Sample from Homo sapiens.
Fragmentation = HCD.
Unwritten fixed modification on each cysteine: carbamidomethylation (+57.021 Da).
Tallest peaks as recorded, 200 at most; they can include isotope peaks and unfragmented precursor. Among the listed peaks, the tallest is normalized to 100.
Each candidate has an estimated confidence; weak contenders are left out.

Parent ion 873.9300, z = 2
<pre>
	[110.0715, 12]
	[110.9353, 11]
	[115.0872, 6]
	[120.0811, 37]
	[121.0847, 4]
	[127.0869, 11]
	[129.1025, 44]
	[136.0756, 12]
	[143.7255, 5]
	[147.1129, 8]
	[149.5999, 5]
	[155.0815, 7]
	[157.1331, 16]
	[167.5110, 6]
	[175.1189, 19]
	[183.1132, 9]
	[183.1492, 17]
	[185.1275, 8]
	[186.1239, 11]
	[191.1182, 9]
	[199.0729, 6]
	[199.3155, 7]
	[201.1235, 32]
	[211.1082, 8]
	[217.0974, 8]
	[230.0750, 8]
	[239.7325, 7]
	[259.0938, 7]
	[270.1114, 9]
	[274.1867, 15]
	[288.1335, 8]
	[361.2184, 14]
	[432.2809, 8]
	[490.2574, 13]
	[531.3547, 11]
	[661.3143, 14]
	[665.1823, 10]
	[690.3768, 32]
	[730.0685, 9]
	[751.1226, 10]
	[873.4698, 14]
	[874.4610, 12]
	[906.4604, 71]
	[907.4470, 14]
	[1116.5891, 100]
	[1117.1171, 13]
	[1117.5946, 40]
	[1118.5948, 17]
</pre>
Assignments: y1 = 175.1189; y2 = 274.1867; y3 = 361.2184; y4 = 490.2574; y6 = 690.3768; y8 = 906.4604; y10 = 1116.5891; y10 isotope = 1117.5946; y10 2nd isotope = 1118.5948
Leading candidate: [+42.0106]-CGWGKPISESLESVR
Reliability: very high, 99%
Molecular formula: C75H119N21O25S | Monoisotopic mass: 1745.8407 Da | Explained intensity: 41% | From protein: Sperm acrosome membrane-associated protein 1 (SPACA1, Q9HBV2) | Location: 121-135 | Taxon: Homo sapiens